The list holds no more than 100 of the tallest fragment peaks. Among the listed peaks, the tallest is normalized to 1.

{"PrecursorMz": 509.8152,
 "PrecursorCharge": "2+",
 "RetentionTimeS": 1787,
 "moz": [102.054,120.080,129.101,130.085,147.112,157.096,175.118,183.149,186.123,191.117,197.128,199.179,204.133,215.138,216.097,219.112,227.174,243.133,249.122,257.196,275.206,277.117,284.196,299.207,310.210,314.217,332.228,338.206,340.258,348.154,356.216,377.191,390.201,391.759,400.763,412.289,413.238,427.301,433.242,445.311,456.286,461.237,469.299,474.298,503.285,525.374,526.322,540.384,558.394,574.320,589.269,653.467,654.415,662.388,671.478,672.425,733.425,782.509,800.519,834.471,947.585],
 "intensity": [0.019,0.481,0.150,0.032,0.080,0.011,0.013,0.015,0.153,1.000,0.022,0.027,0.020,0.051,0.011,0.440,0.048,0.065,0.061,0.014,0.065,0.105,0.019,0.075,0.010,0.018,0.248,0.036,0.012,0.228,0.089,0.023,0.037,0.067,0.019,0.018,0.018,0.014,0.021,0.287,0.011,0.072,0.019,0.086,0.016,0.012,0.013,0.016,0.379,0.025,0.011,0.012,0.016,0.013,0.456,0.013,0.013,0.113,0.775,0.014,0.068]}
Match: AFEIILGKK
Estimated confidence: 0.99
Runners-up: none found
Chemical formula: C49H83N11O12
Intensity explained: 95%
From protein: Lipoprotein (Fjoh_4478, A5FBE8)
Species: Flavobacterium johnsoniae
Annotation: y_1 = 147.112; y_2 = 275.206; y_3 = 332.228; y_4 = 445.311; y_5 = 558.394; y_6 = 671.478; y_7 = 800.519; y_7++ = 400.763; y_8 = 947.585; y_8++ = 474.298; b_2 = 219.112; b_3 = 348.154; b_4 = 461.237; b_5 = 574.320; y_1-H2O = 129.101; y_1-NH3 = 130.085; y_2-H2O = 257.196; y_3-H2O = 314.217; y_4-H2O = 427.301; y_7-H2O = 782.509; y_7-H2O++ = 391.759; a_2 = 191.117; a_4 = 433.242; internal-GK = 186.123; internal-II-CO = 199.179; internal-EI-CO = 215.138; internal-II = 227.174; internal-EI = 243.133; internal-FE-CO = 249.122; internal-FE = 277.117; internal-ILG = 284.196; internal-LGK = 299.207; internal-EII-H2O = 338.206; internal-IIL = 340.258; internal-EII = 356.216; internal-FEI = 390.201; internal-ILGK = 412.289; internal-EIIL = 469.299; internal-FEII = 503.285; immonium E = 102.054; immonium F = 120.080

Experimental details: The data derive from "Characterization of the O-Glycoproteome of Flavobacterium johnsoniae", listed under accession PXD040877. This one is from Flavobacterium johnsoniae UW101. Experimental condition: strain: UW101; material: soluble fraction; extract: SDS-PAGE gel bands, trypsin digest. Digestion of the proteins employed trypsin. The instrument used was Orbitrap Fusion Lumos.